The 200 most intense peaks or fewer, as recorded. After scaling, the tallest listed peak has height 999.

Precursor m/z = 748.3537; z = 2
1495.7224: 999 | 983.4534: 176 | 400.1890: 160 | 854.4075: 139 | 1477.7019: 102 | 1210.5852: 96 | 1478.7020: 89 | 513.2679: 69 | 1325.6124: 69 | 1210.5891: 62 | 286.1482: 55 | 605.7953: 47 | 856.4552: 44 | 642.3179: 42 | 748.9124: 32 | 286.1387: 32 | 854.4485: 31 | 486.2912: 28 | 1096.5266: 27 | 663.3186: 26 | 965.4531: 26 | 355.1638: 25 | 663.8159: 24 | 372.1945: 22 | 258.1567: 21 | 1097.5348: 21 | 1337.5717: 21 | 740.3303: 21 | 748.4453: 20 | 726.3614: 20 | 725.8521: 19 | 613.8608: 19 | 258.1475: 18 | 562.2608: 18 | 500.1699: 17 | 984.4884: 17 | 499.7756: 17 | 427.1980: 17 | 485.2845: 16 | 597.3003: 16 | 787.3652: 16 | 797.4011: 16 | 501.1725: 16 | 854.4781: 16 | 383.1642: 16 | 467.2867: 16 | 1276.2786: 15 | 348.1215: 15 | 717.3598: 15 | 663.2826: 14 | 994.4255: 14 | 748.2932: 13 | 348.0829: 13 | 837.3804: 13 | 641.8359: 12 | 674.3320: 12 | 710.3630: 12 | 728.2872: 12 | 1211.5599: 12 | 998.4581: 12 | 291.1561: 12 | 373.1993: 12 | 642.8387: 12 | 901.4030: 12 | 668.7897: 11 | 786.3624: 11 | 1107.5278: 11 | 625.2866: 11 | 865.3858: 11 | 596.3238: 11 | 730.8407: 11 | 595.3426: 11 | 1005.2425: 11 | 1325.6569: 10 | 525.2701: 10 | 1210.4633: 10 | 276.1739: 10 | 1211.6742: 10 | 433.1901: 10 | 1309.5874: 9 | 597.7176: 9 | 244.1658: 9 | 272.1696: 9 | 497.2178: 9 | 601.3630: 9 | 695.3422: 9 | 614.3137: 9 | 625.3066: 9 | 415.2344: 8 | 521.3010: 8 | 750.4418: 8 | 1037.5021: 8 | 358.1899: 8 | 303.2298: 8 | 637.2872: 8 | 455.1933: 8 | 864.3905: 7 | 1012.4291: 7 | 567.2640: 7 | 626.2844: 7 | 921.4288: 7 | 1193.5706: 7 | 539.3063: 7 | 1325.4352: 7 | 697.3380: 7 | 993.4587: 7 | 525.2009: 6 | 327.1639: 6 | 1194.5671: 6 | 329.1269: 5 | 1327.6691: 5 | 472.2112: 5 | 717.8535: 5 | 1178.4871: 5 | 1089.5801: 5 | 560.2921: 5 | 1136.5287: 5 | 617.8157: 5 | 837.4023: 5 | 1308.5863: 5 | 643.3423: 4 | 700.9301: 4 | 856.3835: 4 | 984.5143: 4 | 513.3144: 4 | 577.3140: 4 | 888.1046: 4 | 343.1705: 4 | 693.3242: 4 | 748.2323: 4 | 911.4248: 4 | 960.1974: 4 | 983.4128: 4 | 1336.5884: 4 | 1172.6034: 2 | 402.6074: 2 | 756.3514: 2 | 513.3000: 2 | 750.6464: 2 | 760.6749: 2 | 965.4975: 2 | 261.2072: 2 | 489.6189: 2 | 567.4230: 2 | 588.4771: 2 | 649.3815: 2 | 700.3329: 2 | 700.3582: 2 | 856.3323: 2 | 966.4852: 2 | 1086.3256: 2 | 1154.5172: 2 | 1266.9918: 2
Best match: [+57.0215]-IDNLEGSDEYKR
Est. probability: 0.85
Modified residues: carbamidomethylation on the N-terminus
Monoisotopic mass: 1494.6951 Da
Bond coverage: 8 of 11
Neutral mass: 1494.693 Da
Order taken from the database: E9-R12
Marked peaks:
1495.7224  prec
983.4534  y8
400.1890  b3
854.4075  y7
1210.5852  y10
513.2679  b4
1325.6124  y11
605.7953  y10²⁺
642.3179  b5
286.1387  b2
1096.5266  y9
663.3186  y11²⁺
965.4531  y8-H2O
663.8159  y11²⁺ iso1
372.1945  a3
1097.5348  y9 iso1
258.1475  a2
797.4011  y6
383.1642  b3-NH3
837.3804  y7-NH3
710.3630  y5
373.1993  a3 iso1
901.4030  b8
786.3624  b7
625.2866  b5-NH3
1012.4291  b9-H2O
626.2844  b5-NH3 iso1
1193.5706  y10-NH3
1194.5671  y10-NH3 iso1
472.2112  int(DNLE)
1308.5863  y11-NH3
577.3140  y4-H2O
693.3242  y5-NH3

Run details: The analysed material came from Arabidopsis thaliana. Proteins were cut into peptides with trypsin. The measurements used timsTOF Pro as the mass spectrometer and CID for fragmentation.